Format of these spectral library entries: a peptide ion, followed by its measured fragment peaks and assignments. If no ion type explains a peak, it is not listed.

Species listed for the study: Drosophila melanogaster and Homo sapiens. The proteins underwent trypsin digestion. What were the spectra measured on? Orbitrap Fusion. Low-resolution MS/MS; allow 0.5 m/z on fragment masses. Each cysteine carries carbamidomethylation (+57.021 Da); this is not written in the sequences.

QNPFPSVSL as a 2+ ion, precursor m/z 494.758
- 120.13|0.41 imm. F
- 132.04|0.51 y1
- 201.10|0.12 y2-H2O
- 219.13|1.00 y2
- 225.04|0.08 b2-H2O
- 226.07|0.13 b2-NH3
- 243.05|0.21 b2
- 322.08|0.05 b3-H2O
- 323.07|0.16 b3-NH3
- 340.09|0.15 b3
- 459.16|0.10 a4
- 469.19|0.10 b4-H2O
- 470.09|0.17 b4-NH3
- 484.23|0.05 y5-H2O
- 487.10|0.20 b4
- 488.28|0.05 b4 iso1
- 502.26|0.07 y5
- 567.24|0.05 b5-NH3
- 653.19|0.21 b6-H2O
- 752.29|0.06 b7-H2O
- 753.27|0.12 b7-NH3
- 770.25|0.08 b7
Est. probability: 99%

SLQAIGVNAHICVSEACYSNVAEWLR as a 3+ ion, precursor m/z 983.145
- 136.09|0.20 imm. Y
- 159.06|0.15 imm. W
- 173.11|0.88 a2
- 175.12|0.55 y1
- 201.08|0.45 b2
- 288.20|0.33 y2
- 329.12|0.73 b3
- 382.13|0.18 b4-H2O
- 400.13|1.00 b4
- 401.22|0.28 b4 iso1
- 474.21|0.30 y3
- 485.24|0.23 a5
- 513.21|0.27 b5
- 603.21|0.36 y4
- 674.22|0.71 y5
- 725.96|0.16 b14^2+
- 773.21|0.21 y6
- 887.38|0.25 y7
- 974.32|0.55 y8
- 977.13|0.17 precursor-H2O^3+
- 1137.46|0.37 y9
- 1140.43|0.22 y19^2+
Est. probability: 99%

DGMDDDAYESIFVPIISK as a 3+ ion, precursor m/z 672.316
- 120.07|0.63 imm. F
- 129.04|0.21 y1-H2O
- 136.07|0.46 imm. Y
- 147.04|0.15 y1
- 234.07|0.16 y2
- 279.12|0.13 y5^2+
- 304.04|0.13 b3
- 347.18|0.40 y3
- 418.95|0.17 b4
- 516.10|0.13 b5-H2O
- 557.26|1.00 y5
- 558.19|0.38 y5 iso1
- 656.28|0.33 y6
- 657.38|0.13 y6 iso1
- 720.10|0.24 b7
- 803.31|0.85 y7
- 804.35|0.38 y7 iso1
- 1003.63|0.16 y9
Est. probability: 99%

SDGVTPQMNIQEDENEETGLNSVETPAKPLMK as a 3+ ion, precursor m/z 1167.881
- 129.09|0.33 y1-H2O
- 203.06|0.15 b2
- 260.00|0.60 b3
- 278.19|0.16 y2
- 331.10|0.50 a4
- 341.08|0.12 b4-H2O
- 359.10|0.38 b4
- 373.08|0.11 y3-H2O
- 392.72|0.11 y7^2+
- 432.17|0.22 a5
- 442.10|0.54 b5-H2O
- 460.17|0.62 b5
- 461.18|0.13 b5 iso1
- 471.17|0.16 y4-NH3
- 488.24|1.00 y4
- 489.17|0.29 y4 iso1
- 557.10|0.13 b6
- 616.20|0.15 y5
- 658.00|0.20 y12^2+
- 685.21|0.18 b7
- 784.37|0.56 y7
- 793.66|0.11 y15^2+
- 885.39|0.29 y8
- 886.45|0.19 y8 iso1
- 997.54|0.10 y9-NH3
- 1009.43|0.24 b18^2+
- 1014.72|0.86 y27^3+ or y9
- 1048.70|0.49 y28^3+
- 1101.51|0.11 y20^2+
- 1200.55|0.12 y11
- 1201.49|0.10 y11 iso1
- 1230.49|0.14 y22^2+
- 1522.15|0.12 y27^2+
Est. probability: 99%

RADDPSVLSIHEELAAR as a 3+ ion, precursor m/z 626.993
- 129.09|0.30 a1
- 175.13|0.28 y1
- 299.17|0.16 y3-H2O
- 317.14|0.12 y3
- 343.15|0.18 b3
- 413.31|1.00 y7^2+ or y11^3+
- 430.28|0.16 y4
- 458.15|0.84 b4
- 459.13|0.19 b4 iso1
- 462.30|0.18 b9-H2O^2+
- 469.79|0.23 y8^2+
- 471.27|0.18 b9^2+
- 513.37|0.22 y9^2+
- 559.28|0.33 y5
- 596.37|0.23 b11^2+
- 621.00|0.29 precursor-H2O^3+
- 624.20|0.22 b6-H2O
- 642.26|0.32 b6
- 661.28|0.13 b12^2+
- 688.30|0.72 y6
- 689.26|0.28 y6 iso1
- 711.50|0.49 y13^2+
- 713.27|0.16 a7
- 725.51|0.24 b13^2+
- 741.25|0.57 b7
- 742.23|0.25 b7 iso1
- 817.56|0.12 b15^2+ or y15-H2O^2+
- 825.33|0.77 y7
- 854.30|0.13 b8
- 923.37|0.21 b9-H2O
- 924.33|0.14 b9-H2O iso1
- 938.46|0.19 y8
- 1025.47|0.35 y9
- 1054.43|0.28 b10
- 1055.43|0.20 b10 iso1
- 1138.47|0.12 y10
Est. probability: 99%